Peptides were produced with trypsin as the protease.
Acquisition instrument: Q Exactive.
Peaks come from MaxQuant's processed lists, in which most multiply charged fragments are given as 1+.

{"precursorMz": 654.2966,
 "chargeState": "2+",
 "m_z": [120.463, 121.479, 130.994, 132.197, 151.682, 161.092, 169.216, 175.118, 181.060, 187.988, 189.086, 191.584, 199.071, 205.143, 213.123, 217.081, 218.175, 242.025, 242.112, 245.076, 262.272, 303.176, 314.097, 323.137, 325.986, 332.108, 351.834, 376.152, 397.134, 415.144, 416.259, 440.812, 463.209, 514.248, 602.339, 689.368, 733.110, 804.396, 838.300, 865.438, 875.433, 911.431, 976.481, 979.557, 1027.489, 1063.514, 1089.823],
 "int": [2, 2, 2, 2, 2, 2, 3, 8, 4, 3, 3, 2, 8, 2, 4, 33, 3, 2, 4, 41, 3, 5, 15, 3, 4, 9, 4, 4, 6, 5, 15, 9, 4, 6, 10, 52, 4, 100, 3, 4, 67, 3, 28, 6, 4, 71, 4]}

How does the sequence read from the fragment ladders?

At charge 2+, a precursor m/z of 654.2966 gives a neutral mass of 1306.579 Da.

The y series is read from the C-terminus and starts from water plus a proton (19.018):
y1 175.118: +156.100 = R
y2 303.176: +128.058 = Q
y3 416.259: +113.083 = L/I
y4 602.339: +186.080 = W
y5 689.368: +87.029 = S
y6 804.396: +115.028 = D
y7 875.433: +71.037 = A
y8 976.481: +101.048 = T
y9 1063.514: +87.033 = S
Remainder from the last y ion to MH+: 244.07 = a gap that fits D + E, or M(+15.99) + P (order open)

The b ladder begins at 1.007 (a proton) and is read from the N-terminus:
b2 245.076: +244.069 = a gap that fits D + E, or M(+15.99) + P (order open)
b3 332.108: +87.032 = S

Combined: [gap 244.069]STADSWLQR. These steps give only the mass of each gap. L stands for leucine or isoleucine, which have the same mass.

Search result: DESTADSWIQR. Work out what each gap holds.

DE weighs 244.070, for the gap of 244.069.
Total: 1306.579 Da calculated, 1306.579 Da from the precursor.

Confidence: confident
Assigned peaks: [(804.396, "y6"), (1063.514, "y9"), (875.433, "y7"), (689.368, "y5"), (245.076, "b2"), (217.081, "a2"), (976.481, "y8"), (416.259, "y3"), (314.097, "b3-H2O"), (602.339, "y4"), (332.108, "b3"), (175.118, "y1"), (303.176, "y2"), (415.144, "b4-H2O"), (189.086, "int. ST"), (161.092, "int. ST-CO")]